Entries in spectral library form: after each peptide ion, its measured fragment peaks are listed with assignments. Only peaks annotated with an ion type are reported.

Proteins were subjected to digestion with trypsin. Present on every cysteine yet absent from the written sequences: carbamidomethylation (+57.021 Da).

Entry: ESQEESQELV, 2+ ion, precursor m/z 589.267
328.118/59 b_3-NH3
345.148/91 b_3
456.171/88 b_4-H2O
457.155/41 b_4-NH3
474.180/100 b_4
585.216/71 b_5-H2O
603.212/32 b_5
672.256/46 b_6-H2O
818.307/28 b_7
929.339/35 b_8-H2O
947.346/25 b_8
Confidence: 0.99

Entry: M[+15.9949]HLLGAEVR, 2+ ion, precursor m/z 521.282
221.109/52 b_2-CH4SO
274.198/35 y_2
285.110/17 b_2
398.195/14 b_3
403.245/34 y_3
531.293/30 y_5
644.353/26 y_6
757.447/100 y_7
894.527/13 y_8
Confidence: 0.99